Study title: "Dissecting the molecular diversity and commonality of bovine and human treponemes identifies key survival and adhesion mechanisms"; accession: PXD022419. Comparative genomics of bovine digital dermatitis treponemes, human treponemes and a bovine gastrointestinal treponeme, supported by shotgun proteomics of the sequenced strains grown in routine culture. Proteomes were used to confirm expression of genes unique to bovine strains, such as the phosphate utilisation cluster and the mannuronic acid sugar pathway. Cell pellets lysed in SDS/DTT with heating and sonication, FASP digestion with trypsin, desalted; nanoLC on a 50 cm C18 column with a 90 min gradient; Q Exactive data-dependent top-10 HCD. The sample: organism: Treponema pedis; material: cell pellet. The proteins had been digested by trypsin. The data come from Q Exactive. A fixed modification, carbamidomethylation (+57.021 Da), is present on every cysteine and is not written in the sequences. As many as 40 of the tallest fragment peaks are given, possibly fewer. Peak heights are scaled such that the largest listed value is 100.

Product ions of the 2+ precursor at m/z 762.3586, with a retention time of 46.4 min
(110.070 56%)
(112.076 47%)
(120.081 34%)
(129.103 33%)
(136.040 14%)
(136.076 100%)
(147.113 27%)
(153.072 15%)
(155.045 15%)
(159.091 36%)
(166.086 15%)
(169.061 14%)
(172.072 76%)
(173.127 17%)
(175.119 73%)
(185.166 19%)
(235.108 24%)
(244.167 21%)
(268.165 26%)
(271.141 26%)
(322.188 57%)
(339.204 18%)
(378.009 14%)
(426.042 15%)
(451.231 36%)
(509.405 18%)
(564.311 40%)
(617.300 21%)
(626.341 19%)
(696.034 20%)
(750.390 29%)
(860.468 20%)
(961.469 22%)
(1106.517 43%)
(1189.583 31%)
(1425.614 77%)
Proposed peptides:
1) GNVM(+15.99)QNNWIEFR [99%]
Error: +2.6 ppm
Explained intensity: 39%
Backbone bonds with an ion: 7 of 11
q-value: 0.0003
Source protein: Outer membrane protein assembly factor BamA (TPE_0344, S5ZS06)
Order not shown by the fragments: G1-N2, M4-N7
Identified fragments: 172.072 (b2); 175.119 (y1); 322.188 (y2); 564.311 (y4); 159.091 (imm W); 451.231 (y3); 120.081 (imm F); 1189.583 (y9-CH4SO); 750.390 (y5); 271.141 (b3); 155.045 (b2-NH3)